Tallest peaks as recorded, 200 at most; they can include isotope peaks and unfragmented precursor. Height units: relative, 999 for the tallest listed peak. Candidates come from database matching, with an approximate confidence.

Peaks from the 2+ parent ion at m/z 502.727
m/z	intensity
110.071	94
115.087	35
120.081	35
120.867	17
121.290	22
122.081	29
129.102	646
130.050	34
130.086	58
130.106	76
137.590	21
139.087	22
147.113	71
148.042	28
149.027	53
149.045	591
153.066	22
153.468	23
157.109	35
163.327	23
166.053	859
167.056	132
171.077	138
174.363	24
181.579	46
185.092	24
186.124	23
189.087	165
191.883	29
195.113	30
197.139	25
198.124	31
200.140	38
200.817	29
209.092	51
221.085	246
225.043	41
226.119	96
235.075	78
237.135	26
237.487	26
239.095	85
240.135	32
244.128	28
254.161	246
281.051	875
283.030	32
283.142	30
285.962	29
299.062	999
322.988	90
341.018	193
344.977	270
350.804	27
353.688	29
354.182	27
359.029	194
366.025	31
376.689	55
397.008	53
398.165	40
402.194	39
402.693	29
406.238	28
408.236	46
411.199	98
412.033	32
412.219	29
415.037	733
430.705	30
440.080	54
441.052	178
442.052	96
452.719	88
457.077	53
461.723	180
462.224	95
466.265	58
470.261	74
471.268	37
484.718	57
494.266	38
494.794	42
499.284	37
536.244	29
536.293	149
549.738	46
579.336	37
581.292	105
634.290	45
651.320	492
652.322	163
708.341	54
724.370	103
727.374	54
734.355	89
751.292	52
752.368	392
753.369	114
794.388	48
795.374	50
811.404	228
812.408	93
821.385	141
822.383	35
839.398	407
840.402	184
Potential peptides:
  RPPGQDTSM(ox) | 99%
Monoisotopic mass: 1003.4393 Da
Intensity explained: 35%
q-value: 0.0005
From protein: Liprin-beta-1 (PPFIBP1, Q86W92)
Organism: Homo sapiens
Precursor neutral mass: 1003.439 Da
Stretches of unproven order: R1-P2, P3-G4
Annotation: y1-H2O = 148.042, y1 = 166.053, y1 isotope = 167.056, y2-CH4SO = 189.087, y2-H2O = 235.075, b2-NH3 = 237.135, b2 = 254.161, internal PGQ = 283.142, b7 2+ = 376.689, internal PGQD = 398.165, b4 = 408.236, b8-H2O 2+ = 411.199, b5 = 536.293, b6-NH3 = 634.290, b6 = 651.320, b6 isotope = 652.322, a7 = 724.370, b7-H2O = 734.355, y7 = 751.292, b7 = 752.368, b7 isotope = 753.369, a8 = 811.404, a8 isotope = 812.408, b8-H2O = 821.385, b8-H2O isotope = 822.383, b8 = 839.398, b8 isotope = 840.402

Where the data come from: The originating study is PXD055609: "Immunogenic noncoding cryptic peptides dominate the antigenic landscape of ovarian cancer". The sample under study is from Homo sapiens. Conditions of this sample: clinical group: metastatic ovarian cancer; extract: HLA class I immunopeptidome. No protease digestion was performed before the peptides were measured. Instrument = Orbitrap Eclipse; fragmentation = HCD.